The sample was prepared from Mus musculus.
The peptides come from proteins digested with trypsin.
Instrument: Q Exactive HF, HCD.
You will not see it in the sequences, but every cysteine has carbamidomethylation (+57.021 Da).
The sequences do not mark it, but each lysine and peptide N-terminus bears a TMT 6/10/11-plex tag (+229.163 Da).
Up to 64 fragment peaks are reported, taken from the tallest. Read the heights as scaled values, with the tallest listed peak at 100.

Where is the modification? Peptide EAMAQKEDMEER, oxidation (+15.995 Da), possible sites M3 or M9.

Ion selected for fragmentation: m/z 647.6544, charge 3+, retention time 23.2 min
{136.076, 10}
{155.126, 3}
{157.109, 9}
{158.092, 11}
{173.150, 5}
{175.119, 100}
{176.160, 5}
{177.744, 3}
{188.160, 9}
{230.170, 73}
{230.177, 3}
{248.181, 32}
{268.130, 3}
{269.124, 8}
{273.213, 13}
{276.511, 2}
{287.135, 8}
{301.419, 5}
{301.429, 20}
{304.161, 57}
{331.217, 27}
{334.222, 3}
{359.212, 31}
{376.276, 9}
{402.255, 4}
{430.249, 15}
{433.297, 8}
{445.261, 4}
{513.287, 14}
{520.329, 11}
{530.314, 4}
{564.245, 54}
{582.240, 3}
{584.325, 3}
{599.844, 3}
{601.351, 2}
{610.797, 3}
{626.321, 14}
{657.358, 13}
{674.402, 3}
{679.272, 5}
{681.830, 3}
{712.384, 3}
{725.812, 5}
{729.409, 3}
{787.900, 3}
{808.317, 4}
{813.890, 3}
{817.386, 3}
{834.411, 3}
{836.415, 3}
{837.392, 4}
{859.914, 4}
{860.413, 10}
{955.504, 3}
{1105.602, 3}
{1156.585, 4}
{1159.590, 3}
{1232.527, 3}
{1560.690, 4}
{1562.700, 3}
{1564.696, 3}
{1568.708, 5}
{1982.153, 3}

The modification is located at M3, i.e. EAM[+15.9949]AQKEDMEER. The fragment evidence, y4 at 564.245, y5 at 679.272 and y6 at 808.317, agrees with M3 but not with M9.

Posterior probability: 0.99
Fragment assignments: 157.109 is y1-H2O; 158.092 is y1-NH3; 175.119 is y1; 230.170 is tag ion; 287.135 is y2-NH3; 304.161 is y2; 331.217 is a1; 359.212 is b1; 402.255 is a2; 430.249 is b2; 513.287 is b3-CH4SO; 564.245 is y4; 584.325 is b4-CH4SO; 626.321 is precursor-CH4SO 3+; 679.272 is y5; 712.384 is b5-CH4SO; 808.317 is y6